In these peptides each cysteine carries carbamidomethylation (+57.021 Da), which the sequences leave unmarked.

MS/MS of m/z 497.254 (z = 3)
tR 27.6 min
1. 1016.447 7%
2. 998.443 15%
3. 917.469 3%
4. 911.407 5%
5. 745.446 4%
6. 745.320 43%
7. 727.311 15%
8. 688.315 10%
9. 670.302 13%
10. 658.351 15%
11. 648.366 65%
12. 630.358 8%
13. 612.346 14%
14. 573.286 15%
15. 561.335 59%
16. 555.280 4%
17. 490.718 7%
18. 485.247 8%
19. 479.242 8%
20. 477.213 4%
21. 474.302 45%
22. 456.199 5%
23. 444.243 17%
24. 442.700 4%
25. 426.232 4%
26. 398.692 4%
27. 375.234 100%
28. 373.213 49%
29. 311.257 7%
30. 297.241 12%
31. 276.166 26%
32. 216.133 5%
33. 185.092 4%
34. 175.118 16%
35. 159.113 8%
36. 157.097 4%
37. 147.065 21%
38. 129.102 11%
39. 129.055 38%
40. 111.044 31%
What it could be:
1. KSEVEN(deam)GPSSVVTR (firm)
PTMs: deamidation on N6; Chemical formula: C61H104N18O25; Explained intensity: 65%; Bonds covered: 11 of 13; From protein: Syntaxin-19 (STX19, Q8N4C7); Protein's organism: Homo sapiens; Precursor neutral mass: 1488.740 Da
Annotation: 157.097 (PS-CO internal), 175.118 (y1+), 185.092 (PS internal), 216.133 (b2+), 276.166 (y2+), 373.213 (y7++), 375.234 (y3+), 426.232 (b4-H2O+), 444.243 (b4+), 474.302 (y4+), 555.280 (b5-H2O+), 561.335 (y5+), 573.286 (b5+), 630.358 (y6-H2O+), 648.366 (y6+), 670.302 (b6-H2O+), 688.315 (b6+), 911.407 (b9-H2O+), 917.469 (y9+), 998.443 (b10-H2O+), 1016.447 (b10+)

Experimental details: Material from Homo sapiens was analysed. The digesting enzyme was trypsin. The spectra were recorded with HCD fragmentation.